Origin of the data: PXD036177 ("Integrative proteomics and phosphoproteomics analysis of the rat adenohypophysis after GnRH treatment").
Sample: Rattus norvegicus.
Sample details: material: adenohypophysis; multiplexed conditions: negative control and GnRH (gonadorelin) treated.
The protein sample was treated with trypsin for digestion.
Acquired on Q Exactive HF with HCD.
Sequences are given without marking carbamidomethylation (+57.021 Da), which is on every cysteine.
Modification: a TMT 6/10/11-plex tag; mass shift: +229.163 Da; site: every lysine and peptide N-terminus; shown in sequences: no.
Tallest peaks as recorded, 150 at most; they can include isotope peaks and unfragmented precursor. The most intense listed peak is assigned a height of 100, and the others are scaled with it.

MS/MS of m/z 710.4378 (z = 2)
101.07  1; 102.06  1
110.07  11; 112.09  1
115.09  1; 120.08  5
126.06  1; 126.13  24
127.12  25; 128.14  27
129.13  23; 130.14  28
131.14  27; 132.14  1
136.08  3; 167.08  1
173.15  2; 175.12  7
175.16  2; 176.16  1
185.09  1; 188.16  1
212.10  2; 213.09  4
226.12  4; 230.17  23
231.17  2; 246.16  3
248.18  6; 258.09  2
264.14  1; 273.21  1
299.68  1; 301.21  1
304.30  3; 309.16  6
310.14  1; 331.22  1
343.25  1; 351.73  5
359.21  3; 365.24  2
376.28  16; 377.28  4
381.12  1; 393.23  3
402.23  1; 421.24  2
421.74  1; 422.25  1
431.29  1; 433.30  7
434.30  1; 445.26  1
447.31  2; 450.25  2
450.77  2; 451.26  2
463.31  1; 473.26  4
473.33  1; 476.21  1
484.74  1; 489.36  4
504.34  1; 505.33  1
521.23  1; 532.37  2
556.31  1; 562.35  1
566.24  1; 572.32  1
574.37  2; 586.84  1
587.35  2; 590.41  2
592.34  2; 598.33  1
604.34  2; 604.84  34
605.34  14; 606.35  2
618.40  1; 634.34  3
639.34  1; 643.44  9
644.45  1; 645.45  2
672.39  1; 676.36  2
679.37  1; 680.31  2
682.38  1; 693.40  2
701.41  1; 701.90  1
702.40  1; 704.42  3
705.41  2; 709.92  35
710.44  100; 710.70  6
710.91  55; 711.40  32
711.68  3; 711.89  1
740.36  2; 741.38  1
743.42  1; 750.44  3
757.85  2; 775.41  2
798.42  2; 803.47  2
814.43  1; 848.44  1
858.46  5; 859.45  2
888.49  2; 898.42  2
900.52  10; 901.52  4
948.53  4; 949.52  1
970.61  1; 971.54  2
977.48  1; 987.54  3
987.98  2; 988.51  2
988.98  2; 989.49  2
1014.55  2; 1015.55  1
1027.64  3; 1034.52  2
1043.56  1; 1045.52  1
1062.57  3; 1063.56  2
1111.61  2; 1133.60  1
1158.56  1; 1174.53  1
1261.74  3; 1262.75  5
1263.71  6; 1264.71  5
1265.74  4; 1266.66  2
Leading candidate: YGPEVLVGK - 0.99
Modifications: only the fixed ones
Precursor mass error: +5.0 ppm
Matched intensity: 43%
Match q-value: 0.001
Source protein: Cullin-7 (Cul7, D3ZEF4)
Location: 556-564
Precursor neutral mass: 1418.861 Da
Ions assigned: 710.44 [precursor 2+] | 130.14 [reporter] | 128.14 [reporter] | 131.14 [reporter] | 127.12 [reporter] | 126.13 [reporter] | 129.13 [reporter] | 230.17 [intact tag] | 376.28 [y1] | 433.30 [y2] | 377.28 [y1 isotope] | 393.23 [b1] | 136.08 [immonium Y] | 1027.64 [y8] | 365.24 [a1] | 676.36 [b4] | 450.25 [b2] | 645.45 [y4] | 532.37 [y3] | 231.17 [intact tag isotope] | 775.41 [b5] | 132.14 [reporter isotope] | 102.06 [immonium E] | 970.61 [y7] | 434.30 [y2 isotope]